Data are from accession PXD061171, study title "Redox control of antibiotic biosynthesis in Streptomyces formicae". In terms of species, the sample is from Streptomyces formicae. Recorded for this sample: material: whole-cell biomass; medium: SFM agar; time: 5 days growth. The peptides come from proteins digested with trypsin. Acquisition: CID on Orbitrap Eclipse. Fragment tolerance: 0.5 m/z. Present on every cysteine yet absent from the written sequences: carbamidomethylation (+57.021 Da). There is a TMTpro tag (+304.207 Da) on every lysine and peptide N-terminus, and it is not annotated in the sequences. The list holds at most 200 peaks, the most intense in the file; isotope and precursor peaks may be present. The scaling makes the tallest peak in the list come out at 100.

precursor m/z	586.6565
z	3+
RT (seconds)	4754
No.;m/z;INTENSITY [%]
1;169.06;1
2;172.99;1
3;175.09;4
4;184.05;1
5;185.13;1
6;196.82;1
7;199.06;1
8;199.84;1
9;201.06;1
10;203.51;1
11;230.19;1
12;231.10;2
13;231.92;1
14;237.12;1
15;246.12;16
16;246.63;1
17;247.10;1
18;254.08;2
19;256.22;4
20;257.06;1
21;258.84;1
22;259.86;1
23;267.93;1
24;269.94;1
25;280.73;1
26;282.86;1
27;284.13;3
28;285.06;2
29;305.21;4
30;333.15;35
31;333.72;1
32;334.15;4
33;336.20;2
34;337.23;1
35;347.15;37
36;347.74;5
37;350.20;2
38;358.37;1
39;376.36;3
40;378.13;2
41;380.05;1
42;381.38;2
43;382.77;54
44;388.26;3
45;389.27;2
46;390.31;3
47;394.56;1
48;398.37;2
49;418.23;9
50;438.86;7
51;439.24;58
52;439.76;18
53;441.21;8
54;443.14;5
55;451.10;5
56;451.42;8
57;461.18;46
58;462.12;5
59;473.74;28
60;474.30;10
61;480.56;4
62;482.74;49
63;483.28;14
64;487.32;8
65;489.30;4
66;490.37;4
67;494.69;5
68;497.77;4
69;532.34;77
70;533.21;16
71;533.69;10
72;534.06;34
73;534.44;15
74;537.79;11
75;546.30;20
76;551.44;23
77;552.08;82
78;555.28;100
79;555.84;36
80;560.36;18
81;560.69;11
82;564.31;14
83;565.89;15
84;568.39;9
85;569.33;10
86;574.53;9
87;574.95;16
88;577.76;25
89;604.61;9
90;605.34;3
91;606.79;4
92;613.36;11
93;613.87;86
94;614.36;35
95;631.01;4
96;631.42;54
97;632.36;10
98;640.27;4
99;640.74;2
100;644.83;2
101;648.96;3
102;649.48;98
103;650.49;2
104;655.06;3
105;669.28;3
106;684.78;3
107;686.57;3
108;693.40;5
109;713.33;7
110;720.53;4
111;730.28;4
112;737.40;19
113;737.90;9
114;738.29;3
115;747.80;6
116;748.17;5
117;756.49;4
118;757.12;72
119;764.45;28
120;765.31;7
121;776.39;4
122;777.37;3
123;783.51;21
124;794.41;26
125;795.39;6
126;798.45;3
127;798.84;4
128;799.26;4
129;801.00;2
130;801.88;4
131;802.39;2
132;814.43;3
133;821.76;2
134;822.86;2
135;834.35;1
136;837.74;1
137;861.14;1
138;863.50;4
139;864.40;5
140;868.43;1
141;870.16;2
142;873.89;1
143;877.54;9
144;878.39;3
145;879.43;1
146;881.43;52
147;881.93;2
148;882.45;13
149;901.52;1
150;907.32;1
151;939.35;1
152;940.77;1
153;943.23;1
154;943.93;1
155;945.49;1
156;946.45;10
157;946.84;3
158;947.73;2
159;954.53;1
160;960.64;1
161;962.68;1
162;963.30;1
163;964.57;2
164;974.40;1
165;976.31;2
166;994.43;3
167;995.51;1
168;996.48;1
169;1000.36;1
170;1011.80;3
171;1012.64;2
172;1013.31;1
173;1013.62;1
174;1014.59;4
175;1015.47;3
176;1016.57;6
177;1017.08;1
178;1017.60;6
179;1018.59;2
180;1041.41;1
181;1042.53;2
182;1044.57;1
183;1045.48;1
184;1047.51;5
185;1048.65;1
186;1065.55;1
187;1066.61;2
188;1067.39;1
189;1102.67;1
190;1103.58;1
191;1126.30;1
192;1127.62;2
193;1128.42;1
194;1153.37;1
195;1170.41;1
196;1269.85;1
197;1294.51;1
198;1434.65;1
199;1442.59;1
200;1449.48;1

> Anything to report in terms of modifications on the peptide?
Yes, report oxidation on M4.

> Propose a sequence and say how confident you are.
AAVM[Oxidation]ALSYVAQSAR - 99%

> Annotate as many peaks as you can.
175.09 y1, 246.12 y2, 333.15 y3, 461.18 y4, 532.34 y5, 631.42 y6, 794.41 y7, 881.43 y8, 441.21 y8 2+, 994.43 y9, 497.77 y9 2+, 533.69 y10 2+, 606.79 y11 2+, 376.36 b1, 546.30 b3, 693.40 b4, 347.15 b4 2+, 764.45 b5, 382.77 b5 2+, 877.54 b6, 439.24 b6 2+, 482.74 b7 2+, 1127.62 b8, 564.31 b8 2+, 613.87 b9 2+, 649.48 b10 2+, 713.33 b11 2+, 757.12 b12 2+, 613.36 y6-H2O, 946.45 b7-H2O, 473.74 b7-H2O 2+, 555.28 b8-H2O 2+, 783.51 b13-H2O 2+, 462.12 y4 iso1, 632.36 y6 iso1, 765.31 b5 iso1, 795.39 y7 iso1, 878.39 b6 iso1, 995.51 y9 iso1